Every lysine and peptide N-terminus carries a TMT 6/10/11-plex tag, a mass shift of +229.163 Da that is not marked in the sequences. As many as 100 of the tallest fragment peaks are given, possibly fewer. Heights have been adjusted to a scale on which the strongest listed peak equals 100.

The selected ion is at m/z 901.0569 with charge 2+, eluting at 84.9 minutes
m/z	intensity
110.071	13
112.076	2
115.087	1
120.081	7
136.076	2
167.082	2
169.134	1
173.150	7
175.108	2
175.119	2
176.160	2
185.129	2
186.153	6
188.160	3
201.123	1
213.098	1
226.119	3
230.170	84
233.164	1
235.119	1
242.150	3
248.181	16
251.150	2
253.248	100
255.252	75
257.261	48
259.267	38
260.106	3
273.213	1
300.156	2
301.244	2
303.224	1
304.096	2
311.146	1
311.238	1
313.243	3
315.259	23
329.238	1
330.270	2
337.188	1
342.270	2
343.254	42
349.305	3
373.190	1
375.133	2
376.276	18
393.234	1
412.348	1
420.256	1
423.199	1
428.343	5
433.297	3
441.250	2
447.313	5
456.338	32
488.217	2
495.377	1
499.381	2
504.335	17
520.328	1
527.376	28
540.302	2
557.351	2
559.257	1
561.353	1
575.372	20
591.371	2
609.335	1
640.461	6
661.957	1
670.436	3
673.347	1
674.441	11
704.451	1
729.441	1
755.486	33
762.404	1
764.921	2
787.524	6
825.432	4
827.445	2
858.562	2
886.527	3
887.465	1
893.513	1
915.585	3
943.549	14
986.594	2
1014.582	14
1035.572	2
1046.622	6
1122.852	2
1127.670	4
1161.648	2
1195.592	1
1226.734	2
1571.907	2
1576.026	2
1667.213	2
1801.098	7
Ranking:
* LIALDMGALVAGAK, probability 99%
Mods: only the fixed ones
Share of listed intensity explained: 49%
Bond coverage: 13 of 13
Protein match: Chaperone protein ClpB1 (KIW84_041651, A0A9D4XAN9)
Position in protein: 238-251
Order not shown by the fragments: none
Annotated peaks: tag ion at 230.170, internal GAL at 242.150, internal MGA at 260.106, internal ALD at 300.156, internal DMG at 304.096, a(1) at 315.259, b(1) at 343.254, internal MGAL at 373.190, internal DMGA at 375.133, y(1) at 376.276, a(2) at 428.343, y(2) at 447.313, b(2) at 456.338, a(3) at 499.381, y(3) at 504.335, b(3) at 527.376, y(4) at 575.372, b(4) at 640.461, y(5) at 674.441, b(5) at 755.486, y(6) at 787.524, y(7) at 858.562, b(6) at 886.527, y(8) at 915.585, b(7) at 943.549, a(8) at 986.594, b(8) at 1014.582, y(9) at 1046.622, b(9) at 1127.670, y(10) at 1161.648, b(10) at 1226.734, p at 1801.098

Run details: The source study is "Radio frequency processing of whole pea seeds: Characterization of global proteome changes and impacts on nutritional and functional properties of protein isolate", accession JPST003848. Organism(s): Lathyrus oleraceus subsp. oleraceus. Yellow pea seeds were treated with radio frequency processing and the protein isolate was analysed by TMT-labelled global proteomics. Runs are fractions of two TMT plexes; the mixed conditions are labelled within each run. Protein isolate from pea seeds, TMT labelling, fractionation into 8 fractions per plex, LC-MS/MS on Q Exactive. Sample conditions: material: seed protein isolate. Protease used: trypsin. The spectra were recorded on Q Exactive.